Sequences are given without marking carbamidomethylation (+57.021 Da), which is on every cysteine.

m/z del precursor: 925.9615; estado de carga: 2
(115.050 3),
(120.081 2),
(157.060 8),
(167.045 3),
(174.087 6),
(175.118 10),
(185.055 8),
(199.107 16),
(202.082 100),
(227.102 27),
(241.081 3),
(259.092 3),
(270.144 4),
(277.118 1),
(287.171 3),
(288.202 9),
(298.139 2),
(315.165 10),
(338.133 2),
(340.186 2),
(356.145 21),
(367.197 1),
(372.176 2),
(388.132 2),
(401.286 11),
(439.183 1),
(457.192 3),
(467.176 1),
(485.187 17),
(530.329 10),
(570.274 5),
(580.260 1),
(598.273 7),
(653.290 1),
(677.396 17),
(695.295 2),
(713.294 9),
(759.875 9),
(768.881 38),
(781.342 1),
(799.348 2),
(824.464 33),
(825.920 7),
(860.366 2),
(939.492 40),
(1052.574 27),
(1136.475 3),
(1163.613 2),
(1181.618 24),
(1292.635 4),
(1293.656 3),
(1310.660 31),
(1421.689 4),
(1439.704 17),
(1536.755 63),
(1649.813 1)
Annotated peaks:
y1 +R 175.118
y2 +L 288.202
y3 +I 401.286
y4 +E 530.329
y5 +F 677.396
y6 +F 824.464
y7 +D 939.492
y8 +L 1052.574
y9 +E 1181.618
y10 +E 1310.660
y11 +E 1439.704
y12 +P 1536.755
y12++ 768.881
b2 +SN 202.082
b3 +L 315.165
b7 799.348
y9-H2O 1163.613
y11-H2O 1421.689
y12-H2O++ 759.875
b2-NH3 185.055
b3-NH3 298.139
a2 174.087
a3 287.171
PE-CO internal 199.107
PE internal 227.102
EE-H2O internal 241.081
EE internal 259.092
FE internal 277.118
PEE-H2O internal 338.133
LPE internal 340.186
PEE internal 356.145
EEL internal 372.176
EEE internal 388.132
PEEE internal 485.187
PEEEL internal 598.273
PEEELD internal 713.294
immonium F 120.081
Matches: {"SNLPEEELDFFEILR": 0.99}
PTMs: none
Elemental formula: C84H127N19O28
Monoisotopic mass: 1849.9098 Da
Explained intensity: 92%
Bonds covered: 13 of 14
Measured neutral mass: 1849.908 Da
Stretches of unproven order: S1-N2

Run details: Sample organism: Homo sapiens. Frag. method: HCD.